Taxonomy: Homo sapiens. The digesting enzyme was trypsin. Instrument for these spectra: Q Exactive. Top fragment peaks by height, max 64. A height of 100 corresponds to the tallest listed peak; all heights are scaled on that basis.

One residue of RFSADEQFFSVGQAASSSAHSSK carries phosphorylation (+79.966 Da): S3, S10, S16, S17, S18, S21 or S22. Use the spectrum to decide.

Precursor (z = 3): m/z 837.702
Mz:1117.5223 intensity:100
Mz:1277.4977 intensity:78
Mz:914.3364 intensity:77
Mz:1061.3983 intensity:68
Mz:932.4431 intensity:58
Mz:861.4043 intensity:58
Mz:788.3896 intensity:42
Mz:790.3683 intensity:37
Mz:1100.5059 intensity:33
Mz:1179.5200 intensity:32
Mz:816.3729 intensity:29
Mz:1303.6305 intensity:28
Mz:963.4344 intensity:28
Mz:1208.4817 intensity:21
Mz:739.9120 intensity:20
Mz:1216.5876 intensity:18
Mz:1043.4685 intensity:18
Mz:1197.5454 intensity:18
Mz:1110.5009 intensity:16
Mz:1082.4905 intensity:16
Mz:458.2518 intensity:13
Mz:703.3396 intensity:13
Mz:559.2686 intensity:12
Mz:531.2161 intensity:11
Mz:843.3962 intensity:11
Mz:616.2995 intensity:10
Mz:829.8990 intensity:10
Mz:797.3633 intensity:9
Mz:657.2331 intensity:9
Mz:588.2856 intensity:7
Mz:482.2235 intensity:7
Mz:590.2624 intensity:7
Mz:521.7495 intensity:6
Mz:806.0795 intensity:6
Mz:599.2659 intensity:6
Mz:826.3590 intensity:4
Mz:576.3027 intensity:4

Site assignment: S3 (RFS(ph)ADEQFFSVGQAASSSAHSSK). It is S3, and not S10, that fits b7 at 914.3364, b8 at 1061.3983 and y14 at 1303.6305. What is seen for b7 at 914.3364, b8 at 1061.3983 and y12 at 1117.5223 fits S3 and does not fit S16. Checked against b7 at 914.3364, b8 at 1061.3983 and y12 at 1117.5223: S3 fits, no fit for S17.

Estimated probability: 99%
Annotated peaks: 616.30: y6; 703.34: y7; 790.37: y8; 861.40: y9; 932.44: y10; 1117.52: y12; 559.27: y12++; 1216.59: y13; 1303.63: y14; 657.23: b5; 914.34: b7; 1061.40: b8; 531.22: b8++; 1208.48: b9; 843.40: y9-H2O; 1043.47: y11-NH3; 521.75: y11-H2O++; 1100.51: y12-NH3; 816.37: b7-H3PO4; 963.43: b8-H3PO4; 482.22: b8-H3PO4++; 1110.50: b9-H3PO4; 1197.55: b10-H3PO4; 1277.50: b10-H2O; 599.27: b10-H3PO4++